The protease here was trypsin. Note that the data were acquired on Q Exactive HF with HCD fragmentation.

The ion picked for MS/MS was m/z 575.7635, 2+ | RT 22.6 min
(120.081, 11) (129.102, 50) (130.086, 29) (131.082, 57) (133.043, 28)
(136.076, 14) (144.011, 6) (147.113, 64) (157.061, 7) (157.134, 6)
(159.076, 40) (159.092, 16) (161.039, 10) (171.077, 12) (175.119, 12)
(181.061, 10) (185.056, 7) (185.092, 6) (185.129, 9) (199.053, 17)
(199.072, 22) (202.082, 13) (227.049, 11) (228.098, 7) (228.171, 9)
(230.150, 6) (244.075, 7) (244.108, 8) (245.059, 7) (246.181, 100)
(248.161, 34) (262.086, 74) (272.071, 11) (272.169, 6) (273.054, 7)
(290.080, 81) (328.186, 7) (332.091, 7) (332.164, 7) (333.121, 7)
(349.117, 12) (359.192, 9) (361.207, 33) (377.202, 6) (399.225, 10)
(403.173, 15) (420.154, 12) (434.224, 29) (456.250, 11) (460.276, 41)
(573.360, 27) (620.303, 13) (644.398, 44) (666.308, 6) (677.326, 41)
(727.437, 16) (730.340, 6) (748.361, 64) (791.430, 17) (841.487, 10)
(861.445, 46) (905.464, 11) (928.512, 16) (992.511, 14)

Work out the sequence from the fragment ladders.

Precursor: m/z 575.7635; charge: 2+; neutral mass: 1149.512 Da.

y ions read from the C-terminal end; the starting point is water plus a proton (19.018):
y1 147.113: +128.095 = K
y2 248.161: +101.048 = T
y3 377.202: +129.041 = E
y4 434.224: +57.022 = G
y5 620.303: +186.079 = W
y6 677.326: +57.023 = G
y7 748.361: +71.035 = A
y8 861.445: +113.084 = L/I
Mass difference, last y ion to MH+: 289.07 = a gap that may be C(+57.02) + E (this step gives no order)

Together the steps give {289.07}LAGWGETK, with each open stretch written as its mass. Leu and Ile weigh the same, so both are written L.

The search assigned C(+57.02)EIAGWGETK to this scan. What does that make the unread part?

289.07: C(+57.02)E, 289.073 by calculation
Total: 1149.512 Da calculated, 1149.512 Da from the precursor.

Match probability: 99%
Peaks accounted for: 129.102 is y1-H2O | 130.086 is y1-NH3 | 133.043 is a1 | 147.113 is y1 | 157.134 is int. IA-CO | 159.092 is imm W | 185.129 is int. IA | 230.150 is y2-H2O | 244.108 is int. GW | 248.161 is y2 | 262.086 is a2 | 272.071 is b2-H2O | 290.080 is b2 | 359.192 is y3-H2O | 377.202 is y3 | 434.224 is y4 | 620.303 is y5 | 677.326 is y6 | 748.361 is y7 | 861.445 is y8
Likely also present: SASNM(+15.99)AIVDVK/2 at m/z 575.79, with 159.076 is b2 | 246.181 is y2 | 361.207 is y3 | 460.276 is y4 | 573.360 is y5 | 644.398 is y6 | 791.430 is y7 | 992.511 is y9